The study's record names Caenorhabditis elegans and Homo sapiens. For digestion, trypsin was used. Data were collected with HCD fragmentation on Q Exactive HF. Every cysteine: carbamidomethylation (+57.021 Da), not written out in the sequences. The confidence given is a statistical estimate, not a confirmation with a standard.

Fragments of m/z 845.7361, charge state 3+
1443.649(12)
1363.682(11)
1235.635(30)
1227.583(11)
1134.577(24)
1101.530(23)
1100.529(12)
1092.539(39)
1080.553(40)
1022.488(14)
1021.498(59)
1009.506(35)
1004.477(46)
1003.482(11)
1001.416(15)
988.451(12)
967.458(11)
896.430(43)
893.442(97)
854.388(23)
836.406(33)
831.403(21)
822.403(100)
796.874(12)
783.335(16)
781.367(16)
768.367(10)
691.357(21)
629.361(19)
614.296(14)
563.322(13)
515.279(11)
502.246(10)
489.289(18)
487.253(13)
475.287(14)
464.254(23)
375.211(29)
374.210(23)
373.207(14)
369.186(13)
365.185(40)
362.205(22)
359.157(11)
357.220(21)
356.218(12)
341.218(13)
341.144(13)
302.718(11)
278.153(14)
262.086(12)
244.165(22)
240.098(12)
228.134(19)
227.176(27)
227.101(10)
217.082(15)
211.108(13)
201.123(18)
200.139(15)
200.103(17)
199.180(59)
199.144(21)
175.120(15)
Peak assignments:
y2 278.15
y3 365.19
y4 464.25
y5 563.32
y8 822.40
y9 893.44
y10 1021.50
y11 1092.54
b2 227.18
b7 768.37
b9 896.43
b10 1009.51
b11 1080.55
b12 1227.58
b12^2+ 614.30
b14 1443.65
y10-H2O 1003.48
y10-NH3 1004.48
y10-H2O^2+ 502.25
a2 199.18
int(VV) 199.14
int(AQ) 200.10
int(IS) 201.12
int(SE) 217.08
int(GSDV) 359.16
Assignment: LISGEHMGALAM(+15.99)SEAQAGSDVVSMK
P(correct): 99%
Modified residues: oxidation on M12
Monoisotopic mass: 2534.1815 Da
Error: +2.0 ppm
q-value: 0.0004
Protein match: Isovaleryl-CoA dehydrogenase, mitochondrial (ivd-1, G5EEH6)
Protein positions: 150-174
Protein's organism: Caenorhabditis elegans
Measured neutral mass: 2534.186 Da